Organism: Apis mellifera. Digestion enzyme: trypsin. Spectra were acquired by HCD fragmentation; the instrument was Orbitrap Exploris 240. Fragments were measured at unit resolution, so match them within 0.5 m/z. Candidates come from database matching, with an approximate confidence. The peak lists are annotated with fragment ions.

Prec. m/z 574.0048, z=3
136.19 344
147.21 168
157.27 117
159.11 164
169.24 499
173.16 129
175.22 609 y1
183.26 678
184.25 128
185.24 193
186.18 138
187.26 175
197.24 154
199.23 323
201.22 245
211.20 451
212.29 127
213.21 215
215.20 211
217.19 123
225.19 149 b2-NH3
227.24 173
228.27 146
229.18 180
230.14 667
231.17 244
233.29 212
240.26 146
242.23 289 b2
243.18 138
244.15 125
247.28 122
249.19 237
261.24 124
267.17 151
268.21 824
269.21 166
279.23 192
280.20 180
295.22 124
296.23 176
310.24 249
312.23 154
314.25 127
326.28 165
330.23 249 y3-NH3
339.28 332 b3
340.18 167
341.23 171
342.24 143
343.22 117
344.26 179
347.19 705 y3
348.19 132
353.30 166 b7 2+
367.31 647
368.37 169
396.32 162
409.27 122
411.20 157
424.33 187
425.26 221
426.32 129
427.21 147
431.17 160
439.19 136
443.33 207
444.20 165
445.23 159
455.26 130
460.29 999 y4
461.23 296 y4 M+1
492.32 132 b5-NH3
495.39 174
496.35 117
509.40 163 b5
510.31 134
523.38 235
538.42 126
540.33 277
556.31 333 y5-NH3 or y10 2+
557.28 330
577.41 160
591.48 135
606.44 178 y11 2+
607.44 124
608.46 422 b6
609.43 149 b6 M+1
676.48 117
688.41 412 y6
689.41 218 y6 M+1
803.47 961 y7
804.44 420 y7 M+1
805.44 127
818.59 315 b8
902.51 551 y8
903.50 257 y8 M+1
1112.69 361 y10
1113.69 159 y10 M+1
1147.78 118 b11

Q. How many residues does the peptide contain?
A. 16 residues long.

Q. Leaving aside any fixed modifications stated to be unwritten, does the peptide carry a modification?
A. No reportable modification.

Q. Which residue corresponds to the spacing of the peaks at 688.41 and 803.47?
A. The residue matching the gap of 115.06 is aspartate (D), residue mass 115.03.

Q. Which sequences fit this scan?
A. LKPAVVPLVDDIIGDR (0.99)